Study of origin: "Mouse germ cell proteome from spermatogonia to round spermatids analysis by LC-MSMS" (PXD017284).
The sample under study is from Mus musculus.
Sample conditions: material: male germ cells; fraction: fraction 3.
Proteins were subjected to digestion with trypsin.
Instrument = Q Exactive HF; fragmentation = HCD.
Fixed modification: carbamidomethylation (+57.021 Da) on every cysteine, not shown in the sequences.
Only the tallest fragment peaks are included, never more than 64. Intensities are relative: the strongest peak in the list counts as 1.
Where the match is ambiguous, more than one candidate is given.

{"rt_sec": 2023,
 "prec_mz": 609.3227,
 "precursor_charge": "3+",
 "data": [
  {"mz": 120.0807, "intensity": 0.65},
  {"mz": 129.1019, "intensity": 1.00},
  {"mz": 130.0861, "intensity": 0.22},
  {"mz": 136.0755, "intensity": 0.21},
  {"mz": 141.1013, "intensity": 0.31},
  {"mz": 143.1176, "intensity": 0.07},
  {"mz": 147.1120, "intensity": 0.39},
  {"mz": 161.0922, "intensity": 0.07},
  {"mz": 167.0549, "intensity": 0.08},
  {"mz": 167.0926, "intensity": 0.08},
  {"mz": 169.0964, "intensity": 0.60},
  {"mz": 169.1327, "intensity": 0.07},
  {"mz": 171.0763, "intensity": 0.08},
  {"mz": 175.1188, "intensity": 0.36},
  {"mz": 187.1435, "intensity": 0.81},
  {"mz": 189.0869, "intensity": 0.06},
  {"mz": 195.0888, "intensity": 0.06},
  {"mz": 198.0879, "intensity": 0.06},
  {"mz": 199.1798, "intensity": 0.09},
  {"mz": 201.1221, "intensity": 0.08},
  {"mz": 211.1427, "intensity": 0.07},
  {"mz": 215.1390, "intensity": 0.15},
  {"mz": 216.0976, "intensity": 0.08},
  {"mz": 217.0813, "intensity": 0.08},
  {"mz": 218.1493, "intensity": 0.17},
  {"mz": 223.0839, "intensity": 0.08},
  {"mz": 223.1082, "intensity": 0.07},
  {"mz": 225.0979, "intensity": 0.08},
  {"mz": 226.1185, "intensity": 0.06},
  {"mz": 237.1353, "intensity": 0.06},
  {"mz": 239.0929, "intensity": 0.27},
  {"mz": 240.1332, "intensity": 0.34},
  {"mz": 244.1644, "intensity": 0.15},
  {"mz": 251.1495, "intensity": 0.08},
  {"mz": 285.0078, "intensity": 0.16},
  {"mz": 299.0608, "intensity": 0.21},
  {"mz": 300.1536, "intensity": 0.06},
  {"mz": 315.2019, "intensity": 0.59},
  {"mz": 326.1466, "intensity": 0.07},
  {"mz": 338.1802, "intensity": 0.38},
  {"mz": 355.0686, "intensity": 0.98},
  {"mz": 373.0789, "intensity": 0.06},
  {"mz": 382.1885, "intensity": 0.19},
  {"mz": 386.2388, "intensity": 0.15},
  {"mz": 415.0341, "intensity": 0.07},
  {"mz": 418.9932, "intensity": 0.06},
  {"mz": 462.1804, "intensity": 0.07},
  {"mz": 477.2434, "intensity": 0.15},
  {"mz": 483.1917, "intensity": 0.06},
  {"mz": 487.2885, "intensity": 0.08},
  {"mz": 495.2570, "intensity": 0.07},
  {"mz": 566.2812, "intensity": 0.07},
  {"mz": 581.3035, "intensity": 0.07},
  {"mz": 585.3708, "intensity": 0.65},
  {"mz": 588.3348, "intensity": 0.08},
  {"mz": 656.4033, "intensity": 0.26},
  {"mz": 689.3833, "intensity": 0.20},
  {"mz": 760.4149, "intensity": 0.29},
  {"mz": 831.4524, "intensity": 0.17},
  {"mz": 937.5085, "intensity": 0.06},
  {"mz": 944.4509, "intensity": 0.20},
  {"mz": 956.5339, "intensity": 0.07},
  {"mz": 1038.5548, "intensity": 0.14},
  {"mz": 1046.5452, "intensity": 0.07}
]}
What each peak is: [(129.1019, "y1-H2O"), (130.0861, "y1-NH3"), (147.1120, "y1"), (187.1435, "a2"), (201.1221, "y2-NH3"), (215.1390, "b2"), (218.1493, "y2"), (240.1332, "internal-PAA"), (315.2019, "y3"), (386.2388, "y4"), (487.2885, "y5"), (495.2570, "internal-PAAPAS"), (588.3348, "y6"), (689.3833, "y7"), (760.4149, "y8"), (831.4524, "y9"), (1046.5452, "y11")]
Potential peptides:
  TLPAAPASANTAATTTAPAK | 0.99
Modifications: none
Formula: C78H132N22O28
Mass error: -6.5 ppm
Share of listed intensity explained: 38%
Bonds covered: 11 of 19
Order not fixed by the main ion series: T1-L2, P3-A9, N10-T11